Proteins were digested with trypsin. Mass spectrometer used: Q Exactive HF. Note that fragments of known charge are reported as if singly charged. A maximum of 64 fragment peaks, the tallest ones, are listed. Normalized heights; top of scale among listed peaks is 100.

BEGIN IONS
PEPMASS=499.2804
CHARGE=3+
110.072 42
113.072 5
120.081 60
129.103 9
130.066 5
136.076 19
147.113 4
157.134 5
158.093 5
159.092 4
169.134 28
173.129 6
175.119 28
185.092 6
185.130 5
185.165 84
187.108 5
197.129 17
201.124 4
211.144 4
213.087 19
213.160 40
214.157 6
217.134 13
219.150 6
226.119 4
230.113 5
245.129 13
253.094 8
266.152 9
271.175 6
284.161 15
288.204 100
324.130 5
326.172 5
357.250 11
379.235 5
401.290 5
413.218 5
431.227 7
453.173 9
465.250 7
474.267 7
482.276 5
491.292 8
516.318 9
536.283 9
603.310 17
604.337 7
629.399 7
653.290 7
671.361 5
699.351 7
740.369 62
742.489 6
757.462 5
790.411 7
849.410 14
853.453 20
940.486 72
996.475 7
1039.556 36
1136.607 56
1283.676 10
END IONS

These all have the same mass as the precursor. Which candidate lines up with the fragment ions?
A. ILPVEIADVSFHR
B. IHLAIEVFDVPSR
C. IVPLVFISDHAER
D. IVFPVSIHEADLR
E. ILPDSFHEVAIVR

Which one? D, IVFPVSIHEADLR.

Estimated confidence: 99%
Peak annotations: y1 +R 175.119 | y2 +L 288.204 | y4 +AD 474.267 | y5 +E 603.310 | y6 +H 740.369 | y7 +I 853.453 | y8 +S 940.486 | y9 +V 1039.556 | y10 +P 1136.607 | y11 +F 1283.676 | b2 +IV 213.160 | y1-NH3 158.093 | y2-NH3 271.175 | a2 185.165 | internal PV-CO 169.134 | internal SI-CO 173.129 | internal VS 187.108 | internal PV 197.129 | internal SI 201.124 | internal FP-CO 217.134 | internal FP 245.129 | internal PVS-H2O 266.152 | internal PVS 284.161 | internal FPVS 431.227 | internal HEAD 453.173 | imm H 110.072 | imm F 120.081